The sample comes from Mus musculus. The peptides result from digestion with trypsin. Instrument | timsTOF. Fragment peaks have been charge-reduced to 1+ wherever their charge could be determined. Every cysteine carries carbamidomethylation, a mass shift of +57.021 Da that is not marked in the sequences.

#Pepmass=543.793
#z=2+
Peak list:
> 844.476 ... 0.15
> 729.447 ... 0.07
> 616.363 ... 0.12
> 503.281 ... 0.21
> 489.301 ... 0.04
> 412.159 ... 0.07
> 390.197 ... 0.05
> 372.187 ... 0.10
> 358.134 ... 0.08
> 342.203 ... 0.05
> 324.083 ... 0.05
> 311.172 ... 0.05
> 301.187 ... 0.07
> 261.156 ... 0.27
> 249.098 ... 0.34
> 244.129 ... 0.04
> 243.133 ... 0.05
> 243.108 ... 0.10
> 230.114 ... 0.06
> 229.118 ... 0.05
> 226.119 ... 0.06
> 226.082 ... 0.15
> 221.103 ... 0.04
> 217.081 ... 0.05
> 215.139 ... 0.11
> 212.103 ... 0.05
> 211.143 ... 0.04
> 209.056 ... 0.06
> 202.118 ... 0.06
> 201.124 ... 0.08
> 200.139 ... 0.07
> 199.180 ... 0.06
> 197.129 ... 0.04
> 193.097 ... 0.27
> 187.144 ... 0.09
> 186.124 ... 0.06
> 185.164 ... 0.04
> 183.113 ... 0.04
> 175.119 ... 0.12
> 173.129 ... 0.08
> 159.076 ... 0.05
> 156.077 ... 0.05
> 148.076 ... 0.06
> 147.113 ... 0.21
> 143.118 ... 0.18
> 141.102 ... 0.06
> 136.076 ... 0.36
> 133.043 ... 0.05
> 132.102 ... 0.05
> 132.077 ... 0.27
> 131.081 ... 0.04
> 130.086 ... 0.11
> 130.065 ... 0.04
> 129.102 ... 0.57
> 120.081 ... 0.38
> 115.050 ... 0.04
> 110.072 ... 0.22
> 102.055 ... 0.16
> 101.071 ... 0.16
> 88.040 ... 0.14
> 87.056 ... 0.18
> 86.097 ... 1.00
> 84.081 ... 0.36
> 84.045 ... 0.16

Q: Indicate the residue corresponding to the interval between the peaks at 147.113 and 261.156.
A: That is a gap of 114.043, so it matches asparagine (N) (residue mass 114.043).

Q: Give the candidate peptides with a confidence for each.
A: {"NQDLILENK": "99%"}

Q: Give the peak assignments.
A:
Imm-E-H2O	84.05
Imm-K-NH3	84.08
Imm-L/I	86.10
a1	87.06
Imm-D	88.04
Imm-Q	101.07
Imm-E	102.06
y1-H2O	129.10
y1-NH3	130.09
y1	147.11
b2-NH3	226.08
b2	243.11
y2-NH3	244.13
y2	261.16
int. DLI	342.20
b3	358.13
y3-H2O	372.19
y3	390.20
y4	503.28
y5	616.36
y6	729.45
y7	844.48